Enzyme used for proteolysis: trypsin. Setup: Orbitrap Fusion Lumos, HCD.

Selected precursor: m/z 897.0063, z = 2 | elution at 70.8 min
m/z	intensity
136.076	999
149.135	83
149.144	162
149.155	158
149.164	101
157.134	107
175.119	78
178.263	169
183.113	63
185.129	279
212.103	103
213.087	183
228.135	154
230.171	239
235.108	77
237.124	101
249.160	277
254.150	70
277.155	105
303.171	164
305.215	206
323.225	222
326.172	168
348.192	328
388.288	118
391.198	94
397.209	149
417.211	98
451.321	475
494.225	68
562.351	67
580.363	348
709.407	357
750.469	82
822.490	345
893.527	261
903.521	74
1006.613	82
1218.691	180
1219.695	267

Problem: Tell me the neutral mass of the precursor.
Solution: The value is 1791.998 Da, the product of (m/z − 1.00728) and 2.

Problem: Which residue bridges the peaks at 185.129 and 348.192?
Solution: The spacing comes out at 163.063. That corresponds to tyrosine (Y), residue mass 163.063.

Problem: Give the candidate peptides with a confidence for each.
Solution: {"LAYINPDLALEEK[TMTpro]": "very strong, 99%"}

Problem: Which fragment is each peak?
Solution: y1 +K[TMTpro] at 451.321; y2 +E at 580.363; y3 +E at 709.407; y4 +L at 822.490; y5 +A at 893.527; y6 +L at 1006.613; y8 +PD at 1218.691; b2 +LA at 185.129; b3 +Y at 348.192; y2-H2O at 562.351; a2 at 157.134; int(NP) at 212.103; int(PD) at 213.087; int(IN) at 228.135; int(AY) at 235.108; int(YI-CO) at 249.160; int(YI) at 277.155; int(PDL) at 326.172; int(YIN) at 391.198; int(PDLA) at 397.209; immonium Y at 136.076; whole tag at 305.215; y8 iso1 at 1219.695

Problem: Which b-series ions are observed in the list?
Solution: b2 and b3.